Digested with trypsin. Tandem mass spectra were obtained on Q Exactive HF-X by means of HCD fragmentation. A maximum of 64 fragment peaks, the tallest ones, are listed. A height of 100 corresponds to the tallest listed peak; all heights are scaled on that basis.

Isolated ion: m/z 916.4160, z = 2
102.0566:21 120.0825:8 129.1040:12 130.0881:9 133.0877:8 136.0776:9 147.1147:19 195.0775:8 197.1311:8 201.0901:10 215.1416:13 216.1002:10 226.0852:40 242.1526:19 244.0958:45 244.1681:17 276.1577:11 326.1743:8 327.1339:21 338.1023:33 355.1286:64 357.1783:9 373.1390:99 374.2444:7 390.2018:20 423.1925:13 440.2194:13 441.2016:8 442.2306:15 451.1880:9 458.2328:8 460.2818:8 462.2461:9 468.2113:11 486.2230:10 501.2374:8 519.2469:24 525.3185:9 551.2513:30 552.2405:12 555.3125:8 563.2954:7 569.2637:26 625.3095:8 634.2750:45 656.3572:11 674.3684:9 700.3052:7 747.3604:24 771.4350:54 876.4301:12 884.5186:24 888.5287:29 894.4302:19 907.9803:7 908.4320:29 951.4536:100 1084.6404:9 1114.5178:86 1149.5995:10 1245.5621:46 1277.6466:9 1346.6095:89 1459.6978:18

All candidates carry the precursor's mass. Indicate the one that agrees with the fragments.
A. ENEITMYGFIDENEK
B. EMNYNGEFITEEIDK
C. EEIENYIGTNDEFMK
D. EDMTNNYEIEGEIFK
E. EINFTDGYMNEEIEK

Selected: A, ENEITMYGFIDENEK. How many b and y ions match? 15 for A, 1 for B, 1 for C, 1 for D and 3 for E.

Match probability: 99%
Assigned peaks: a1+ = 102.0566 | imm. F = 120.0825 | y1-H2O+ = 129.1040 | y1-NH3+ = 130.0881 | imm. Y = 136.0776 | y1+ = 147.1147 | int. IT-H2O = 197.1311 | int. IT = 215.1416 | a2+ = 216.1002 | b2-H2O+ = 226.0852 | b2+ = 244.0958 | y2+ = 276.1577 | b3-H2O+ = 355.1286 | int. NEI = 357.1783 | b3+ = 373.1390 | y3+ = 390.2018 | a4+ = 458.2328 | b4-H2O+ = 468.2113 | b4+ = 486.2230 | y4-H2O+ = 501.2374 | y4+ = 519.2469 | b5-H2O+ = 569.2637 | y5+ = 634.2750 | b6-H2O+ = 700.3052 | y6+ = 747.3604 | y7+ = 894.4302 | y8+ = 951.4536 | y9+ = 1114.5178 | y10+ = 1245.5621 | y11+ = 1346.6095 | y12+ = 1459.6978